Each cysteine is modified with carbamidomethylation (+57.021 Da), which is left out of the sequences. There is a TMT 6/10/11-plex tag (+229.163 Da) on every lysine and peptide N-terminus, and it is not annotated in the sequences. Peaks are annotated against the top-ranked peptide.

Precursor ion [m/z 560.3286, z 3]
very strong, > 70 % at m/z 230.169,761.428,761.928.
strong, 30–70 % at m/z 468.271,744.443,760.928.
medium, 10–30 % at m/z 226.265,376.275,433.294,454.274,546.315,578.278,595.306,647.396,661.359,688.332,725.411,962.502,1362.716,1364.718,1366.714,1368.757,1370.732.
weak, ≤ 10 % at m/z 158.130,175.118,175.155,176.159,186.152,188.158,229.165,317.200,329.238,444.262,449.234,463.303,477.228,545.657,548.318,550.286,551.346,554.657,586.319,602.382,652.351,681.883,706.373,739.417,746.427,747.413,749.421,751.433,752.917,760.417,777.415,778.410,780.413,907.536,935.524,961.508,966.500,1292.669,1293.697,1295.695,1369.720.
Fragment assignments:
376.275 → y1
463.303 → y2
647.396 → y4
744.443 → y5
551.346 → y6^2
681.883 → y8^2
317.200 → b1
477.228 → b2
578.278 → b3
935.524 → b4
468.271 → b4^2
652.351 → b8^2
449.234 → a2
550.286 → a3
907.536 → a4
554.657 → prec-17^3
230.169 → tag ion
Proposed sequence: SCTKPSPSK
Estimated confidence: 99%
Bonds covered: 7 of 8; Protein's organism: Homo sapiens; Precursor neutral mass: 1677.964 Da; Order not shown by the fragments: S6-P7

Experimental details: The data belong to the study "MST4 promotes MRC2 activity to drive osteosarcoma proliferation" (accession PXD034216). The sample was prepared from Homo sapiens. Sample details: strain: SaOS-2; material: osteosarcoma cells; tmt mix: MST4 overexpression and empty vector control, three replicates each. Protease for the digest: trypsin. Fragmentation was carried out by HCD, with Orbitrap Fusion as the instrument.